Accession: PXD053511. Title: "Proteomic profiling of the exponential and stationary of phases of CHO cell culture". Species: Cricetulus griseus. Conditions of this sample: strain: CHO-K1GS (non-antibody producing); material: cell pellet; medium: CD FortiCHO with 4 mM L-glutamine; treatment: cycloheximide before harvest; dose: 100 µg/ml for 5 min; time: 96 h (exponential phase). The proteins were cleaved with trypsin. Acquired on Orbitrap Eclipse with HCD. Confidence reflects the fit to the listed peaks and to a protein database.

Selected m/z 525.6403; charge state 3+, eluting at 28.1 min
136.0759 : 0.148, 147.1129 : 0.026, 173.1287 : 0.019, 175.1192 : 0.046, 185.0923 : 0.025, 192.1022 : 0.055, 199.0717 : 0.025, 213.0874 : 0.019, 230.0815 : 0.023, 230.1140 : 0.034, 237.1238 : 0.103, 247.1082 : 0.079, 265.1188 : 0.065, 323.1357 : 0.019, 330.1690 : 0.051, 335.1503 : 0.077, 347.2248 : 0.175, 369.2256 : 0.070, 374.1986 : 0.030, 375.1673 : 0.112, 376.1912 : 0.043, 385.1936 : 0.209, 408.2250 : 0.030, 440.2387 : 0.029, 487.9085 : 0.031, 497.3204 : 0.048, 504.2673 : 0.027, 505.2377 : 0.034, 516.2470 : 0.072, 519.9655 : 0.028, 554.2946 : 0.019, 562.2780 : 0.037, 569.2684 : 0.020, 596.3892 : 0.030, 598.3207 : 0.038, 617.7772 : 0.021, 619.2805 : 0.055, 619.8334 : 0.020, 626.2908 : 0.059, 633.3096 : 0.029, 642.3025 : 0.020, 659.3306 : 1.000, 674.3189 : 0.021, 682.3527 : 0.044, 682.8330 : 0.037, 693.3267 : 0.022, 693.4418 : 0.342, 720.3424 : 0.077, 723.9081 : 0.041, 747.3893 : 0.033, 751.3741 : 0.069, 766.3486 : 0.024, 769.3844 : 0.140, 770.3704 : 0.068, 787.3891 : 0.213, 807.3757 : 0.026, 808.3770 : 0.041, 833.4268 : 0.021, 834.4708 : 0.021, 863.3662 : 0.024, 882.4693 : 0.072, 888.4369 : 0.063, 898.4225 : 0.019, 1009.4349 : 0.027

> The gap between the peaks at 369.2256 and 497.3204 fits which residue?
Difference 128.0948, in line with lysine (K) (residue mass 128.0950).

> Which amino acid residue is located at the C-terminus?
The residue is arginine (R).

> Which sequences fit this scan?
KGPEAAQSIPVKPPR (confidence 99%)

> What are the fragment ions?
y1 at 175.1192 | y6²⁺ at 347.2248 | y3 at 369.2256 | b8-H2O²⁺ at 376.1912 | b8²⁺ at 385.1936 | y4 at 497.3204 | parent-NH3³⁺ at 519.9655 | b6 at 554.2946 | y5 at 596.3892 | b7 at 682.3527 | y6 at 693.4418 | y14²⁺ at 723.9081 | b8-H2O at 751.3741 | b8 at 769.3844 | b9 at 882.4693
Likely also present: YTQPNIC(+57.02)R (2+), giving b2 at 265.1188 | y2 at 335.1503 | y4 at 562.2780 | y5 at 659.3306 | y6 at 787.3891 | y7 at 888.4369